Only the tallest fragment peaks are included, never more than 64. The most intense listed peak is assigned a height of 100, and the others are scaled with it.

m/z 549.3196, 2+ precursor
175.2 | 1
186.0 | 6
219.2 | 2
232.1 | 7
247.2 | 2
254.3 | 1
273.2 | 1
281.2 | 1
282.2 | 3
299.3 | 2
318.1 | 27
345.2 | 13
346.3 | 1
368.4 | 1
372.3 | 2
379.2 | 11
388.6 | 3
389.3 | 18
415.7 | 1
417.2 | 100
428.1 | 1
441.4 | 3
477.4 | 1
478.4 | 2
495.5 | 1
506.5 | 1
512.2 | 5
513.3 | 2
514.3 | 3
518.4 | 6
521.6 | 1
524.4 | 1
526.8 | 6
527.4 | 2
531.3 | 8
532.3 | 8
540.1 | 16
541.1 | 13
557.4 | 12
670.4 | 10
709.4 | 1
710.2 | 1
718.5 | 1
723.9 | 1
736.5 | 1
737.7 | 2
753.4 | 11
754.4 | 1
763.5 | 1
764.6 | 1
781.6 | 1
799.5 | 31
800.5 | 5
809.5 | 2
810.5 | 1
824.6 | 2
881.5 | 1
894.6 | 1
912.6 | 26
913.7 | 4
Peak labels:
- 799.5: y7
- 912.6: y8
- 540.1: precursor-H2O++
- 345.2: y3
- 557.4: y5
- 753.4: b6
- 670.4: y6
- 186.0: b1
- 800.5: y7 isotope
- 913.7: y8 isotope
- 282.2: b2-NH3
- 754.4: b6 isotope
Rank 1: (+57.02)-KLELPDGIR - fair; else K(+57.02)LELPDGIR - speculative
The fragments leave the site open.
Observed mass: 1096.625 Da

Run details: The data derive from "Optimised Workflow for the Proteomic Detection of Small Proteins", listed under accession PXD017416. The sample was obtained from Bacillus subtilis subsp. subtilis str. 168. Recorded for this sample: strain: 168 trp+; material: cells; extract: trypsin digest; method: LTQ Orbitrap Elite, CID. The protein sample was treated with trypsin for digestion. Fragmentation was carried out by CID. Fragments were measured at unit resolution, so match them within 0.5 m/z.